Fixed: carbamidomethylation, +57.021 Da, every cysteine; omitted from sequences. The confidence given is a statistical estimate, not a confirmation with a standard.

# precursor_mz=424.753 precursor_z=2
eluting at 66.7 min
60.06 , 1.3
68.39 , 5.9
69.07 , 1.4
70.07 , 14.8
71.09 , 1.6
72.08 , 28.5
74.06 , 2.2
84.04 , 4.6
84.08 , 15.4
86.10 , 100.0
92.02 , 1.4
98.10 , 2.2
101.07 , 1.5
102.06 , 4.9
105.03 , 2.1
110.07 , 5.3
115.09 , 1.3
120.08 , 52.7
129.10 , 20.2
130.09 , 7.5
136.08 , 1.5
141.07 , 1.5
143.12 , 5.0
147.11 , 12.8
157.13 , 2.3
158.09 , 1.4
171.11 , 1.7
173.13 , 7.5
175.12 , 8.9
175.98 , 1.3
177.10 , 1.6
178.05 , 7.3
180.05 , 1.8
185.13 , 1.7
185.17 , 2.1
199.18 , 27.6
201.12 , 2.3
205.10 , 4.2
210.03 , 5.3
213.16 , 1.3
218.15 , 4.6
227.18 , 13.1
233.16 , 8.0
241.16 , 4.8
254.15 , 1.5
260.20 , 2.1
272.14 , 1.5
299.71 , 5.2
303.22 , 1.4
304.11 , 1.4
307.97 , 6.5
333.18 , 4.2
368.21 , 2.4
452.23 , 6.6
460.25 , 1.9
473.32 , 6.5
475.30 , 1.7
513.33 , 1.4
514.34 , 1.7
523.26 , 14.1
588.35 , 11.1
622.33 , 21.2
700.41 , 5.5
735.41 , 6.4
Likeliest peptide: LLVAYNR
Confidence in the match: 0.95
Mods: none
Matched intensity: 48%
Organism: Drosophila melanogaster
Residues whose order the peaks leave open: Y5-N6
Ions assigned: 175.12 = y1; 452.23 = y3; 523.26 = y4; 622.33 = y5; 735.41 = y6; 368.21 = y6²⁺; 227.18 = b2; 158.09 = y1-NH3; 272.14 = y2-NH3; 199.18 = a2; 143.12 = int(VA-CO); 171.11 = int(VA); 185.17 = int(LV-CO); 213.16 = int(LV); 72.08 = imm(V); 86.10 = imm(L/I); 136.08 = imm(Y)

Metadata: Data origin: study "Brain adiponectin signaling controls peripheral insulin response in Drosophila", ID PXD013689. The sample originates from Drosophila melanogaster. Conditions of this sample: material: whole larvae lysate; extract: anti-Myc immunoprecipitation. Enzymatic digestion was performed using trypsin. The instrument in this experiment was Q Exactive.